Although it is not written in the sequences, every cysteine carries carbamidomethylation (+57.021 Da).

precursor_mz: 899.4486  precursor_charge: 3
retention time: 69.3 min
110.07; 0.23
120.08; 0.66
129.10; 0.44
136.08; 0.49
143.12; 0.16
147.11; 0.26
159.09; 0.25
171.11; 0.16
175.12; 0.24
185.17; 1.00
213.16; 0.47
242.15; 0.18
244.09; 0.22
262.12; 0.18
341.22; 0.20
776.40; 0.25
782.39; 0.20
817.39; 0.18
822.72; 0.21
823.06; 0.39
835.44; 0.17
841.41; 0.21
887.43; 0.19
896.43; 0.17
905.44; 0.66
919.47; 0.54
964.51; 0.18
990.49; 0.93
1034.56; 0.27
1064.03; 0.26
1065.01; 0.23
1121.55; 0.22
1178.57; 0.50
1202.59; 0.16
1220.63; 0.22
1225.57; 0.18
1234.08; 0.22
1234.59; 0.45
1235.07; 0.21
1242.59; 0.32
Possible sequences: {"VIQDNFGIEEALM(+15.99)TTVHAYTATQK": "90%"}
Chemical formula: C118H186N30O40S; Mass error: +2.8 ppm; Explained intensity: 72%; Bond coverage: 9 of 23; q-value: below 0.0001; Order taken from the database: V1-I2, D4-N5, G7-I8, A11-M13, T14-V16, H17-Q23
Identified fragments:
  110.07 Imm-H
  120.08 Imm-F
  129.10 y1-H2O
  136.08 Imm-Y
  143.12 internal GI-CO
  147.11 y1
  171.11 internal GI
  185.17 a2
  213.16 b2
  242.15 internal IQ
  244.09 internal QD
  262.12 internal NF
  341.22 b3
  776.40 y14++
  896.43 y16-H2O++
  905.44 y16++
  919.47 y8
  990.49 y18++
  1064.03 y19++
  1178.57 y21++
  1220.63 y11
  1234.08 y22-NH3++
  1234.59 y22-NH3++ iso1
  1242.59 y22++

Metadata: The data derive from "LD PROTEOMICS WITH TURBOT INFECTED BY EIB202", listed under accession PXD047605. The origin of the sample is Scophthalmus maximus. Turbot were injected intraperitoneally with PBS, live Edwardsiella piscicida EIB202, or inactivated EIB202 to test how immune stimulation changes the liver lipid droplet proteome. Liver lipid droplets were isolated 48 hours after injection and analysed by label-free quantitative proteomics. Recorded for this sample: material: liver lipid droplets; time: 48 hours post-injection; treatment: PBS injection (control). The protease used was trypsin. Instrument: Q Exactive HF (fragmentation by HCD).